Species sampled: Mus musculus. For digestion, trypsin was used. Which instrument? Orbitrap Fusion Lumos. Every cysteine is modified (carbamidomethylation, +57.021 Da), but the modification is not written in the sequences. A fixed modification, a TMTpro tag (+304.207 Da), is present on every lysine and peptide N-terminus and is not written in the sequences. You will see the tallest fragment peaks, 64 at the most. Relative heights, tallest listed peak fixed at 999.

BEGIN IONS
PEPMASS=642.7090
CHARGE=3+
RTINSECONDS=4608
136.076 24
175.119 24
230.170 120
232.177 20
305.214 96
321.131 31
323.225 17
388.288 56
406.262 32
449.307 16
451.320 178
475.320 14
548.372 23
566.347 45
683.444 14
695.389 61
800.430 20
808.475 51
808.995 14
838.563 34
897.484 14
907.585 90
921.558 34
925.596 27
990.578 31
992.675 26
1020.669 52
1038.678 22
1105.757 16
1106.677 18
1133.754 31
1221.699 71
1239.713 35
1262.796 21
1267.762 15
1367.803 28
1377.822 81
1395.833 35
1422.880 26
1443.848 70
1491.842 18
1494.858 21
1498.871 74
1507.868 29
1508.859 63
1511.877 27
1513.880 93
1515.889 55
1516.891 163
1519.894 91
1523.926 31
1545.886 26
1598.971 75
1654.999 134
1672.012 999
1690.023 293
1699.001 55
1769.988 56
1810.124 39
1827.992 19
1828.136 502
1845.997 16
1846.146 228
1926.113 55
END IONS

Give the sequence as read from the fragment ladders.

At charge 3+, a precursor m/z of 642.7090 gives a neutral mass of 1925.105 Da.

y series, C-terminal end first, starting from the mass of water plus a proton (19.018):
y1 451.320: +432.302 = K(+304.21)
y2 566.347: +115.027 = D
y3 695.389: +129.042 = E
y4 808.475: +113.086 = L/I
y5 921.558: +113.083 = L/I
Subtract the last y ion from the whole peptide (MH+): 1004.55 = a gap (residues unknown)

Take a proton (1.007) as the start and read the b series from the N-terminus:
b1 406.262: +405.255 = T with the terminal +304.21
b2 838.563: +432.301 = K(+304.21)

The complement of y 921.558 lies 167.00 from b 838.563: S(+79.97)

Result: TKS(+79.97)LLEDK, 1925.106 Da (calculated). Caveat: nothing in these steps tells L from I.

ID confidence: 99%
Assigned peaks: 305.21 [tag ion], 406.26 [b1], 451.32 [y1], 566.35 [y2], 695.39 [y3], 808.48 [y4], 838.56 [b2], 907.59 [b3-H3PO4], 921.56 [y5], 990.58 [y6-H3PO4], 1020.67 [b4-H3PO4], 1133.75 [b5-H3PO4], 1262.80 [b6-H3PO4], 1377.82 [b7-H3PO4], 1422.88 [y7-H3PO4], 1926.11 [precursor]